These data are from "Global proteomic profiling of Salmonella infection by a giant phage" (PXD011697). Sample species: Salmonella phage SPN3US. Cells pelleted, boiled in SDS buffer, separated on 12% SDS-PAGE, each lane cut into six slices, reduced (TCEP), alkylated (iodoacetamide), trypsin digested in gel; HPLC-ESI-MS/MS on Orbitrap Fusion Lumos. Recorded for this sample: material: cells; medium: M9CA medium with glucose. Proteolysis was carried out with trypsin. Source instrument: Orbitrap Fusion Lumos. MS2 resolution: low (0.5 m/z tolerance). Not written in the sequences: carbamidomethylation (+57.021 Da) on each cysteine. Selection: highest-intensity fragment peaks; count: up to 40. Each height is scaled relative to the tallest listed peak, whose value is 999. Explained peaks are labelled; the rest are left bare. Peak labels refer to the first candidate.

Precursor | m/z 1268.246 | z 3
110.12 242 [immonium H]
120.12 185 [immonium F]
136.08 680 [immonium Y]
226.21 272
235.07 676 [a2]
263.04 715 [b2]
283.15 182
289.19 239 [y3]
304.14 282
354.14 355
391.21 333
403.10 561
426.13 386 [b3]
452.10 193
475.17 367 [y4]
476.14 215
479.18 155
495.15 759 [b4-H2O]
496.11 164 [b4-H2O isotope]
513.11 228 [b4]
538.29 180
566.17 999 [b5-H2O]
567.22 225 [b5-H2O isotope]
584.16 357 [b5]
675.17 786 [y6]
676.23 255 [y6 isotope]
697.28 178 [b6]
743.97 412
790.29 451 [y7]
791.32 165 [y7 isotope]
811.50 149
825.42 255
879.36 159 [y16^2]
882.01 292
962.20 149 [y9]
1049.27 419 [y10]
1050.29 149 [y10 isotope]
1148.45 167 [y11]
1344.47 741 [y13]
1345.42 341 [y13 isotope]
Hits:
1) DFYSALPQQWSEQHDNVHYIPVVSGDDAEWGGR [90%]
Mods: none | Intensity explained: 73% | Cleavages seen: 14 of 32 | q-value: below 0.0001 | Neutral mass: 3801.716 Da | Order taken from the database: D1-F2, P7-V17, H18-I20, P21-V22, G25-D26, A28-E29, G31-R33